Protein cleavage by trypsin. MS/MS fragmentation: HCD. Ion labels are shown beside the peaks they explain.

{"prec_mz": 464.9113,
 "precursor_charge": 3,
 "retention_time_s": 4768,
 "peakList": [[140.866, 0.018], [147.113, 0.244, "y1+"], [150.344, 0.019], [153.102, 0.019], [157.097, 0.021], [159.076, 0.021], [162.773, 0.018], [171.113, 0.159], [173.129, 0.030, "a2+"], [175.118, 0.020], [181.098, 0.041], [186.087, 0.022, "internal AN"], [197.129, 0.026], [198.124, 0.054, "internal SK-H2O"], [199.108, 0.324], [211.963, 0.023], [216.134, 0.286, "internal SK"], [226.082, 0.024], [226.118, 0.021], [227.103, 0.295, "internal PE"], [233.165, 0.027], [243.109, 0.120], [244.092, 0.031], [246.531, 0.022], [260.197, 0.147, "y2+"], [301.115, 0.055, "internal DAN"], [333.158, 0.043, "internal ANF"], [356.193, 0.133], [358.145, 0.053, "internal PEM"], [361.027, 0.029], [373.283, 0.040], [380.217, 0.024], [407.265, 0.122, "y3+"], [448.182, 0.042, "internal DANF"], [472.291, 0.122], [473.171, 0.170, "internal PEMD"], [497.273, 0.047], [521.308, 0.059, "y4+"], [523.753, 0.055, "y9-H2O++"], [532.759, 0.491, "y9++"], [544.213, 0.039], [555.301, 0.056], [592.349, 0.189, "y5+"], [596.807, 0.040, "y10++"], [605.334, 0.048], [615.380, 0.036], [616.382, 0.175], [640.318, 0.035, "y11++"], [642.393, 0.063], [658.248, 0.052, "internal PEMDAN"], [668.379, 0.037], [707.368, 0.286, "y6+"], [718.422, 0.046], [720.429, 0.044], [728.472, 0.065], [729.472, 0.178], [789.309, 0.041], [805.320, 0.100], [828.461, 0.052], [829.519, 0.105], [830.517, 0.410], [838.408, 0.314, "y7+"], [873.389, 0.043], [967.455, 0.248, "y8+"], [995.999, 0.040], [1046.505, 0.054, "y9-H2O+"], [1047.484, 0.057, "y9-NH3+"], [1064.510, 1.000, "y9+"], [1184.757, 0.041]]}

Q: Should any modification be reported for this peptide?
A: None to report.

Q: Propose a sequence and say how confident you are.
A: ISKPEMDANFLK 99%
Probably mixed in: PTINQLIK, charge 2, m/z 463.79; its peaks: b2+ 199.11, y3+ 373.28, y5+ 615.38, y6+ 728.47, y7+ 829.52